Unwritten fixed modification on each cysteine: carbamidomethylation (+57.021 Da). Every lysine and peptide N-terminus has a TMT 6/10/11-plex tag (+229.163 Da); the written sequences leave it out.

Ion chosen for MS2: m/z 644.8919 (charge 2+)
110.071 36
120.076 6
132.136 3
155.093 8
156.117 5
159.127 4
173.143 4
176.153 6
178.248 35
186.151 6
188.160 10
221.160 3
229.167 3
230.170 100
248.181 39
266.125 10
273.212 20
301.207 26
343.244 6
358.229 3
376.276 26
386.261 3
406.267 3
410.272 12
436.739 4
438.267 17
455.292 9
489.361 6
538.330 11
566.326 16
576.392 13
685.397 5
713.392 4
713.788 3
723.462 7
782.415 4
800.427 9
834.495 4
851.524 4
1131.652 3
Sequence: AHQFSIK
Confidence in the match: 99%
Modifications: only the fixed ones | Theoretical neutral mass: 1287.7705 Da | Cleavages seen: 6 of 6 | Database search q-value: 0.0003 | Protein: Serine/threonine-protein kinase MRCK beta (CDC42BPB, Q9Y5S2) | Position in protein: 1025-1031 | Observed mass: 1287.769 Da | Residues the ladder does not order: none
Annotated peaks:
376.28 y1
489.36 y2
576.39 y3
723.46 y4
851.52 y5
301.21 b1
438.27 b2
566.33 b3
713.39 b4
800.43 b5
834.50 y5-NH3
782.42 b5-H2O
273.21 a1
410.27 a2
538.33 a3
685.40 a4
266.13 int HQ
110.07 Imm-H
230.17 cleaved tag

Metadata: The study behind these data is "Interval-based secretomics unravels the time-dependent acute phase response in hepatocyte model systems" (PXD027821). Sample species: Homo sapiens. Digest: trypsin. MS instrument: Q Exactive.